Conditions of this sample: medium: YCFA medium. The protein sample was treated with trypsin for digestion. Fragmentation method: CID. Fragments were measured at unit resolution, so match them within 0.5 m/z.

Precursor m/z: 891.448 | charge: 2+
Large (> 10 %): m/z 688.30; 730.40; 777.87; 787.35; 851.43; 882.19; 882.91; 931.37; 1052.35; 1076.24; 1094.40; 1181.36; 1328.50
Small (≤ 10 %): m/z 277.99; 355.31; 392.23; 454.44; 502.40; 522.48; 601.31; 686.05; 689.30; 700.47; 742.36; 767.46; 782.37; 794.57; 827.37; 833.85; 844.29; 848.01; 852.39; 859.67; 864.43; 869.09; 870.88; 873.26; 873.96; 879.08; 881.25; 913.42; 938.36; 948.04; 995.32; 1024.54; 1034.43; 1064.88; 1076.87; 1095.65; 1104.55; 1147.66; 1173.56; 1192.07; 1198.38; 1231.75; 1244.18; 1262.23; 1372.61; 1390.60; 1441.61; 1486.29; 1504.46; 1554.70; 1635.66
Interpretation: VQILFEGGSYPAQNMK, very strong, 99%
Modifications: none
Theoretical neutral mass: 1780.8818 Da
Share of listed intensity explained: 67%
Observed mass: 1780.881 Da
Order not shown by the fragments: V1-Q2, P11-Q13
Assignments: 277.99 (y2), 392.23 (y3), 688.30 (y6), 851.43 (y7), 938.36 (y8), 995.32 (y9), 1052.35 (y10), 1181.36 (y11), 1328.50 (y12), 1441.61 (y13), 1554.70 (y14), 777.87 (y14^2), 601.31 (b5), 730.40 (b6), 787.35 (b7), 844.29 (b8), 931.37 (b9), 1094.40 (b10), 1390.60 (b13), 1635.66 (b15), 1034.43 (y10-H2O), 827.37 (b8-NH3), 913.42 (b9-H2O), 1173.56 (b11-H2O), 1372.61 (b13-H2O), 882.19 (parent-H2O^2), 689.30 (y6 iso1), 852.39 (y7 iso1)